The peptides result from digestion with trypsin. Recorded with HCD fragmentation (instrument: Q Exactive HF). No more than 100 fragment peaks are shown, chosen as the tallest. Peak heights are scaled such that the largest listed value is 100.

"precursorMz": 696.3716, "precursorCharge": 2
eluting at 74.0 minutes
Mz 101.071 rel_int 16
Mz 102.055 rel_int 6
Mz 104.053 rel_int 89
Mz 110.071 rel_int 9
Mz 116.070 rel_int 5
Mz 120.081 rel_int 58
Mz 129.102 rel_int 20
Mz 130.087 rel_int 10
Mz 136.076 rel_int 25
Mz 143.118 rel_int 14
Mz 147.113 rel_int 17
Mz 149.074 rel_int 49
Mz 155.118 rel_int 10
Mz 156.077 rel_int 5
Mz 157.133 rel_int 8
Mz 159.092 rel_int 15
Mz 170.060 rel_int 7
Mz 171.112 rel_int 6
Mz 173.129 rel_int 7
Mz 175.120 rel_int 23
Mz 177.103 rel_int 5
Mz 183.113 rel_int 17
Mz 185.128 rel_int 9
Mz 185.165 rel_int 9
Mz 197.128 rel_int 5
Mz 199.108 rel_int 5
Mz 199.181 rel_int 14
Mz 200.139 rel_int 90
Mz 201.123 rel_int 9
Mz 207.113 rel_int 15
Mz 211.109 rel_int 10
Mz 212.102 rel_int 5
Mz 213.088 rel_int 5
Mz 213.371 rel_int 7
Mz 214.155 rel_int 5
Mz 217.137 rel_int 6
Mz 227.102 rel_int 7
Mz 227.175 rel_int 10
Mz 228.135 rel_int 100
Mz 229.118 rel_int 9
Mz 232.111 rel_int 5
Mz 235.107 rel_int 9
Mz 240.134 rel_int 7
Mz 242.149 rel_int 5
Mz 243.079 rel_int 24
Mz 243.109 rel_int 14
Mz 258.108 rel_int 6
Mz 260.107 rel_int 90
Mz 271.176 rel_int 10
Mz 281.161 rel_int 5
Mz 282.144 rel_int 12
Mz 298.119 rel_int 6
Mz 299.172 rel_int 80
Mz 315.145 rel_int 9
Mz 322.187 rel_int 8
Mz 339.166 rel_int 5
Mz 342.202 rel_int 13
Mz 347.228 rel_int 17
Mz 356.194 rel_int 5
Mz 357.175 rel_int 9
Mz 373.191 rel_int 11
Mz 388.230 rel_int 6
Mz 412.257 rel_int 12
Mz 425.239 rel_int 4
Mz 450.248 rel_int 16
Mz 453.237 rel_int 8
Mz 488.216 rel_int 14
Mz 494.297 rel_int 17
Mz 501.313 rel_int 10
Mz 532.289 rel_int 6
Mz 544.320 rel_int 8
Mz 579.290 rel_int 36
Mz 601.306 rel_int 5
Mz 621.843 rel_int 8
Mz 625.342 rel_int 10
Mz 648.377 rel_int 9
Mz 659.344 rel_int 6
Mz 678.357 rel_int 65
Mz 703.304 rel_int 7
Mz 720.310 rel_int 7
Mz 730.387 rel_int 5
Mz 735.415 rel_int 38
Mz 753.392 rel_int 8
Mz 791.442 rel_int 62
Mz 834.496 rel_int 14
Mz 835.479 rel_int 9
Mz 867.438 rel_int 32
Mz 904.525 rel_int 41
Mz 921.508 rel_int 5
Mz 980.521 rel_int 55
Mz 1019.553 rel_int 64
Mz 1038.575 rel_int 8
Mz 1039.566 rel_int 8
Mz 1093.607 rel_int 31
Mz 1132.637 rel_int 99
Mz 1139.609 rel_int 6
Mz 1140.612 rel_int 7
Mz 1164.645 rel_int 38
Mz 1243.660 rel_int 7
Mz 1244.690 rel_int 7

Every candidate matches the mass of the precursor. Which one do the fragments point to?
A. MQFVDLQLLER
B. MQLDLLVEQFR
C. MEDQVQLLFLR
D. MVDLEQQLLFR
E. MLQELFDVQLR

B, sequence MQLDLLVEQFR.

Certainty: very strong, 99%
Interpreted peaks:
101.071: imm(Q)
102.055: imm(E)
104.053: imm(M)
120.081: imm(F)
175.120: y1
232.111: a2
243.079: b2-NH3
260.107: b2
322.187: y2
342.202: internal-LDL
357.175: internal-QLD
373.191: b3
450.248: y3
488.216: b4
579.290: y4
601.306: b5
621.843: y10-H2O^2
678.357: y5
791.442: y6
904.525: y7
1019.553: y8
1132.637: y9
1243.660: y10-NH3
Likely interfering peptide: WQYQNPETGFVSFLNVR [z=3] - b2 315.145, y3 388.230, y4 501.313, b5 720.310, y6 735.415, y9 1038.575